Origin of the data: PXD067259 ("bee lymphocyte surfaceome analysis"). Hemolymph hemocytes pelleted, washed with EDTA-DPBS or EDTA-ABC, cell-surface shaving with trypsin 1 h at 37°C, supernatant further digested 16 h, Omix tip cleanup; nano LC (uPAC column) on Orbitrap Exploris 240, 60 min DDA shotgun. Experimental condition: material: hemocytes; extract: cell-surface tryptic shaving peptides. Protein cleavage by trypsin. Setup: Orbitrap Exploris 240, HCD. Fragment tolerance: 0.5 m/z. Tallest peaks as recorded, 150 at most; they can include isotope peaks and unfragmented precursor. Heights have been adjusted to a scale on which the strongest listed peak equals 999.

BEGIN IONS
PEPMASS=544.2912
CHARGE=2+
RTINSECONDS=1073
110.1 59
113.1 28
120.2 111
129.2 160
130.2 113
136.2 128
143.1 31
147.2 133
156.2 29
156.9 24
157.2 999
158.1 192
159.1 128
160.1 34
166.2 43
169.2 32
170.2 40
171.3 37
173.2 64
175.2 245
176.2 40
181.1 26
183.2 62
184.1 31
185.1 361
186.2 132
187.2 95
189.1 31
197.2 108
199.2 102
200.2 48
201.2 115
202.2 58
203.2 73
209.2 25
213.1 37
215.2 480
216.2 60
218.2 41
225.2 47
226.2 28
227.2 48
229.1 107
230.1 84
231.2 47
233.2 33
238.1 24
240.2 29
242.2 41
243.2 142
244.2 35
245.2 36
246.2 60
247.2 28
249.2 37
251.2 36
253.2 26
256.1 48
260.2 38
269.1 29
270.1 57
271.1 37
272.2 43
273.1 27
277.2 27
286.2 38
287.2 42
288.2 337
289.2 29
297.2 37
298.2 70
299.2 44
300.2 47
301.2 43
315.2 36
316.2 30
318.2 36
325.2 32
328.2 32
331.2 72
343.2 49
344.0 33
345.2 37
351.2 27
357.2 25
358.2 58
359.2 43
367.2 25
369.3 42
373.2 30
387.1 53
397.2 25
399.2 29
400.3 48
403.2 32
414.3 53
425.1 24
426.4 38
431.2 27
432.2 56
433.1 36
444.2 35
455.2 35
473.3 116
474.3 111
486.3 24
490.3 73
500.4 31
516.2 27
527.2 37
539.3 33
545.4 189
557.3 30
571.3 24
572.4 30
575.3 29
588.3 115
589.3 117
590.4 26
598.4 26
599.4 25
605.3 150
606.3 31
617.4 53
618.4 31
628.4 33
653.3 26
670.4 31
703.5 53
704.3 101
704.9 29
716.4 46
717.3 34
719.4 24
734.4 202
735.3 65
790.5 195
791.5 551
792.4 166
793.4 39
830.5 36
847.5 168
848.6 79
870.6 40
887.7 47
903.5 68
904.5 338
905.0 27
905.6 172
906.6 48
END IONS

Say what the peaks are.
157.2 (a_2), 175.2 (y_1), 185.1 (b_2), 229.1 (y_2-NH3), 246.2 (y_2), 298.2 (b_3), 357.2 (a_4), 473.3 (y_4), 588.3 (y_5), 790.5 (y_7), 903.5 (y_8)

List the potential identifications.
* ALISDDNIAR (near certain)

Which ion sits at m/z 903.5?
mz=903.5; ion=y_8; description=the last 8 residues (ISDDNIAR), charge 1+

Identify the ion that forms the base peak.
You are looking at a_2 at m/z 157.2, which corresponds to the first 2 residues (AL), charge 1+, minus CO.